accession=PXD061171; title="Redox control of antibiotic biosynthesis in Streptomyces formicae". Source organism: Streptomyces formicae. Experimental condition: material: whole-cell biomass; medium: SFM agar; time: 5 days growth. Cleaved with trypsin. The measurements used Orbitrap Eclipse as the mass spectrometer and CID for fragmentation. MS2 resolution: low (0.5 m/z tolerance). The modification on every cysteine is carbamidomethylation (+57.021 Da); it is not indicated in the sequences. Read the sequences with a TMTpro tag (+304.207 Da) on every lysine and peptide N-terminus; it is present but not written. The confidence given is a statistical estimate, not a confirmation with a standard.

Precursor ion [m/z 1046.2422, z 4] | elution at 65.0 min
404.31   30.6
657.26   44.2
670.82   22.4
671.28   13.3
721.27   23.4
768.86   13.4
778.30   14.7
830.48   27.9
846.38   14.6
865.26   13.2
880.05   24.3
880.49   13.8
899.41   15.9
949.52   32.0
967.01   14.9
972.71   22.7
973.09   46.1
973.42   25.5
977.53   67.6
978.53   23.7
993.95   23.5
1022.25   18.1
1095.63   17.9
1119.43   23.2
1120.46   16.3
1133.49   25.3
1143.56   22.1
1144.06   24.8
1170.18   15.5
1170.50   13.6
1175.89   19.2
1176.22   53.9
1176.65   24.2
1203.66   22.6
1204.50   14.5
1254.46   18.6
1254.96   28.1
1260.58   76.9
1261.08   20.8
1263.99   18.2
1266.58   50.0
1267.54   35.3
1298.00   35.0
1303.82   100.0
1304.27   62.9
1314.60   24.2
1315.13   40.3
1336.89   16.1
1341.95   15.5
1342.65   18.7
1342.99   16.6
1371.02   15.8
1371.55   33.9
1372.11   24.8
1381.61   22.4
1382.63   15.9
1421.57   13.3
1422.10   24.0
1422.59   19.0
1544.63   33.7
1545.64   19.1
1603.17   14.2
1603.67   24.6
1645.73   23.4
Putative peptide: VPSGGQFPEHTITTGTAGQDNHTYDFGYNQPNGDVR [99%]
Share of listed intensity explained: 55%
Backbone bonds with an ion: 20 of 35
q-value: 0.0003
Protein's organism: Streptomyces formicae
Order not fixed by the main ion series: P2-Q6, P8-E9, T14-G18, Q19-D20, N21-H22, G27-Y28, P31-D34
Labelled peaks:
404.31   30.6 "b1"
657.26   44.2 "y6"
670.82   22.4 "b10++"
671.28   13.3 "unknown"
721.27   23.4 "unknown"
768.86   13.4 "unknown"
778.30   14.7 "unknown"
830.48   27.9 "b6"
846.38   14.6 "unknown"
865.26   13.2 "unknown"
880.05   24.3 "unknown"
880.49   13.8 "unknown"
899.41   15.9 "y8"
949.52   32.0 "unknown"
967.01   14.9 "unknown"
972.71   22.7 "unknown"
973.09   46.1 "b25+++"
973.42   25.5 "unknown"
977.53   67.6 "b7"
978.53   23.7 "b7 M+1"
993.95   23.5 "y27+++ or b17++"
1022.25   18.1 "b18++"
1095.63   17.9 "unknown"
1119.43   23.2 "y10"
1120.46   16.3 "y10 M+1"
1133.49   25.3 "b29+++"
1143.56   22.1 "unknown"
1144.06   24.8 "b20++"
1170.18   15.5 "unknown"
1170.50   13.6 "unknown"
1175.89   19.2 "unknown"
1176.22   53.9 "b30+++ or y21-H2O++"
1176.65   24.2 "unknown"
1203.66   22.6 "b9"
1204.50   14.5 "b9 M+1"
1254.46   18.6 "unknown"
1254.96   28.1 "unknown"
1260.58   76.9 "unknown"
1261.08   20.8 "unknown"
1263.99   18.2 "y23++"
1266.58   50.0 "y11"
1267.54   35.3 "y11 M+1"
1298.00   35.0 "unknown"
1303.82   100.0 "b34+++"
1304.27   62.9 "unknown"
1314.60   24.2 "y24++"
1315.13   40.3 "unknown"
1336.89   16.1 "b35+++"
1341.95   15.5 "unknown"
1342.65   18.7 "unknown"
1342.99   16.6 "unknown"
1371.02   15.8 "unknown"
1371.55   33.9 "y25++"
1372.11   24.8 "unknown"
1381.61   22.4 "y12"
1382.63   15.9 "y12 M+1"
1421.57   13.3 "unknown"
1422.10   24.0 "y26++"
1422.59   19.0 "unknown"
1544.63   33.7 "y13"
1545.64   19.1 "y13 M+1"
1603.17   14.2 "unknown"
1603.67   24.6 "y29++"
1645.73   23.4 "y14"